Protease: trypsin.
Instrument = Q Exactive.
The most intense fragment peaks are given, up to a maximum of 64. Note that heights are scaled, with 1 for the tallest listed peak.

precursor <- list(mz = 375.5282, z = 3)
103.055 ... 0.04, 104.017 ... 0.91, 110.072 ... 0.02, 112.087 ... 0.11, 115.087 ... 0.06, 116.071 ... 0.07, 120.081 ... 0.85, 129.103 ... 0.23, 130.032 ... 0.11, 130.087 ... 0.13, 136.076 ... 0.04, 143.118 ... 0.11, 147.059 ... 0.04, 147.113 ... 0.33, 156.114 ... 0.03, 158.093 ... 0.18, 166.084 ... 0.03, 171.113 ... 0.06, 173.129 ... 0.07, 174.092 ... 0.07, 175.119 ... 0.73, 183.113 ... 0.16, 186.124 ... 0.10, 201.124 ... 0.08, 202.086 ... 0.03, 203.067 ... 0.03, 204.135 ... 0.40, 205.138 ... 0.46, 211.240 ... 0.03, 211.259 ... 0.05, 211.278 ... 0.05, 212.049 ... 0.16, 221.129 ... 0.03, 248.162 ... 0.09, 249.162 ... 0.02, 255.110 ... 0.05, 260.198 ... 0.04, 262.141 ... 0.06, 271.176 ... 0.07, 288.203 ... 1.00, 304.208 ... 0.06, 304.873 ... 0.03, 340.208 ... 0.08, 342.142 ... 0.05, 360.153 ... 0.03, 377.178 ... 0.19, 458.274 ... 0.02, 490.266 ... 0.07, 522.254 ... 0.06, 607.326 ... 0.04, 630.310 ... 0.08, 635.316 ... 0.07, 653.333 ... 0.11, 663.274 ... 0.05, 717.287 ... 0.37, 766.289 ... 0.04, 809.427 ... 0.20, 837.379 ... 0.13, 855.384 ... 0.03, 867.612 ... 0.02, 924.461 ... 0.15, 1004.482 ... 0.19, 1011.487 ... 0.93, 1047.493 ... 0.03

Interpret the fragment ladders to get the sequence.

Precursor m/z 375.5282, charge 3+, neutral mass 1123.563 Da.

y ions in order from the C-terminus, measured from water plus a proton (19.018):
y1 175.119: +156.101 = R
y3 377.178: +202.059 = a gap (could be A + M, or C + V, or D + S, in either order)
y4 490.266: +113.088 = L/I
y5 653.333: +163.067 = Y
y6 809.427: +156.094 = R
y7 924.461: +115.034 = D
y8 1011.487: +87.026 = S
Difference between MH+ and the last y ion: 113.08 = L/I

The b ions, taken from the N-terminus, build up from a proton (1.007):
b2 201.124: +200.117 = a gap (could be L/I + S, or T + V, in either order)
b(n) 635.316: +434.192 = a stretch of undetermined residues

Partial sequence: LSDRYL<gap 202.059>R. Each L may be isoleucine.

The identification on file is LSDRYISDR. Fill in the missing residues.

Gap 202.059 -> SD (202.059)
The peptide's calculated mass is 1123.562 Da.

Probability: 99%
Ions assigned:
112.087: immonium R-NH3
136.076: immonium Y
158.093: y1-NH3
173.129: a2
175.119: y1
183.113: b2-H2O
201.124: b2
360.153: y3-NH3
377.178: y3
490.266: y4
635.316: b5
653.333: y5
809.427: y6
924.461: y7
1011.487: y8